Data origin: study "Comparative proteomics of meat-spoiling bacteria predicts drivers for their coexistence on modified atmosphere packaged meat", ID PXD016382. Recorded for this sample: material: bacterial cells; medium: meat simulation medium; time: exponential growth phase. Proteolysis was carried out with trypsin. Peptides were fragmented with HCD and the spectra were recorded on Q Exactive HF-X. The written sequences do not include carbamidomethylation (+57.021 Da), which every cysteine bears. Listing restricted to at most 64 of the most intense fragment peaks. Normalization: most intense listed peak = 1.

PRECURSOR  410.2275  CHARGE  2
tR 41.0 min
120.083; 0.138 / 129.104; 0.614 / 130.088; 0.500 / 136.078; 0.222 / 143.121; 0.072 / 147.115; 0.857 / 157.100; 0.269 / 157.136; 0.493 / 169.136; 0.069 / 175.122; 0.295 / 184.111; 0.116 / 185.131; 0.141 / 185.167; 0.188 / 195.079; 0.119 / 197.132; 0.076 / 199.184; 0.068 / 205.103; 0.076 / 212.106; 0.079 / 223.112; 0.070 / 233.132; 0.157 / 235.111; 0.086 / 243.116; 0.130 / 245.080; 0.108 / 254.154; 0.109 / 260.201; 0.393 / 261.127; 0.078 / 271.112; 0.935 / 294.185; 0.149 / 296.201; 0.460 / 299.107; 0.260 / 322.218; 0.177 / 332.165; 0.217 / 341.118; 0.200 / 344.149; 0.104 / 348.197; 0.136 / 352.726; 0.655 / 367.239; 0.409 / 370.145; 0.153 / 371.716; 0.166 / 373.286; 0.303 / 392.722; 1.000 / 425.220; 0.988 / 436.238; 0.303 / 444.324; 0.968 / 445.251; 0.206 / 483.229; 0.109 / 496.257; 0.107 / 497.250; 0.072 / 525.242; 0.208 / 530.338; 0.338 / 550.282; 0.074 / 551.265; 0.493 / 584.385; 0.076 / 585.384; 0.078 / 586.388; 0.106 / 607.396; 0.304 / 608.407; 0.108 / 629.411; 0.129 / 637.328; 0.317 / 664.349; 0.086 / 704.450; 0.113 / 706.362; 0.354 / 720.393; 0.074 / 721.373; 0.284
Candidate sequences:
#1 ISMNNLK	90%
Mods: none
Monoisotopic mass: 818.4320 Da
Intensity explained: 14%
Cleavages seen: 4 of 6
From protein: Bacterial Ig-like domain-containing protein (RAK27_14560, A0AAW9K281)
Observed mass: 818.440 Da
Explained peaks: 147.115 y1; 130.088 y1-NH3; 260.201 y2; 706.362 y6; 332.165 b3